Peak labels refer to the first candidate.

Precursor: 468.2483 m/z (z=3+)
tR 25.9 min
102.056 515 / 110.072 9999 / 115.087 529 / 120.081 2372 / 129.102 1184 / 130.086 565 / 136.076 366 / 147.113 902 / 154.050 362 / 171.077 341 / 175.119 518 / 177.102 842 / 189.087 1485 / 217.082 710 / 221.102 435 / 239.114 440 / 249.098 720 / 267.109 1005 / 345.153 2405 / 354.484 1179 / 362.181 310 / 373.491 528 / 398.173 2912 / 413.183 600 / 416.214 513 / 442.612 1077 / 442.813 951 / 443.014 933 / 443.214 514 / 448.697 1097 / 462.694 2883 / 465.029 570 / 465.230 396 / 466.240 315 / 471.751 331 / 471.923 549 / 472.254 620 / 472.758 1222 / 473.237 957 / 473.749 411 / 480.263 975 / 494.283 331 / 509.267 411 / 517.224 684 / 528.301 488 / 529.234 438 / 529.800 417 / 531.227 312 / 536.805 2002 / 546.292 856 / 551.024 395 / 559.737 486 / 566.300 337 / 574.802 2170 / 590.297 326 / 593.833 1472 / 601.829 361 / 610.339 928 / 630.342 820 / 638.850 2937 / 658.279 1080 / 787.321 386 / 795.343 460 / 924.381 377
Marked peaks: 147.11 [y1 +K]; 494.28 [y10++]; 529.80 [y11++ +A]; 593.83 [y13++ +GA]; 217.08 [b2 +SE]; 129.10 [y1-H2O]; 130.09 [y1-NH3]; 189.09 [a2]; 102.06 [E immonium]
Peptide call: SEGAAAAERGAITAK (probable)
PTMs: none; Calculated monoisotopic mass: 1401.7212 Da; Share of listed intensity explained: 12%; Bonds covered: 4 of 14; Protein match: Ubiquitin carboxyl-terminal hydrolase 8 (Usp8, Q80U87); Protein positions: 172-186; Taxon: Mus musculus; Neutral mass: 1401.723 Da

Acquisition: Sample origin: Mus musculus. Recorded for this sample: strain: C57BL/10J; extract: SDS lysate, MED FASP LysC and trypsin digest. Proteolysis: trypsin. Measured on Q Exactive HF (HCD).